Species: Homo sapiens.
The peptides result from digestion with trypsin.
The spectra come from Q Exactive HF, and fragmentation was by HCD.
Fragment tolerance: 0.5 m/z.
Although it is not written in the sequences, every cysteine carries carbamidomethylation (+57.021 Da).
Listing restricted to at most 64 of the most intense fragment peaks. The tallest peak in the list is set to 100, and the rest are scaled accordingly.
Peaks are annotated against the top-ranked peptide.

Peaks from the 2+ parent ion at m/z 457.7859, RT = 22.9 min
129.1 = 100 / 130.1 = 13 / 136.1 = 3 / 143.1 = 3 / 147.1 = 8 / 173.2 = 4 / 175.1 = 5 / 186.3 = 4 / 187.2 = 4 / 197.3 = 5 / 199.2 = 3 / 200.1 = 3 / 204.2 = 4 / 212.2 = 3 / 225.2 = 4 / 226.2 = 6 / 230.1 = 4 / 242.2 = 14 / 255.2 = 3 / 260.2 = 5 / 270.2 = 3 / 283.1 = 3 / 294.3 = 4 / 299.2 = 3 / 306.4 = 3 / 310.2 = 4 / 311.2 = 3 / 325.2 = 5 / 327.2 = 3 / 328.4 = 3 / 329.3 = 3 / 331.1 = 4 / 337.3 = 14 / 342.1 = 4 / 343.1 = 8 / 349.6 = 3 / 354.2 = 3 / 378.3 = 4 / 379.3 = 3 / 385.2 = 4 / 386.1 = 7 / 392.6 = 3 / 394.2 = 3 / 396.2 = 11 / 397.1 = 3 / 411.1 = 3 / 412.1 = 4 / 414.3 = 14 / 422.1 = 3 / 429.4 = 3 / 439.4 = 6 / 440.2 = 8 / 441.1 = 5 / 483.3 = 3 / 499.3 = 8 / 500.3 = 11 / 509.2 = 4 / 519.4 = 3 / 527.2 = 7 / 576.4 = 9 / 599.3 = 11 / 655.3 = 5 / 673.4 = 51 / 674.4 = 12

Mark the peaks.
y1 at 147.1, y2 at 260.2, y5 at 519.4, y6 at 576.4, y7 at 673.4, y7++ at 337.3, b2 at 242.2, b4 at 396.2, b5 at 483.3, y1-H2O at 129.1, y4-H2O at 414.3, b2-NH3 at 225.2, b4-H2O at 378.3, b4 M+1 at 397.1, y7 M+1 at 674.4

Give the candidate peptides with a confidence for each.
LKPGSTALK - near certain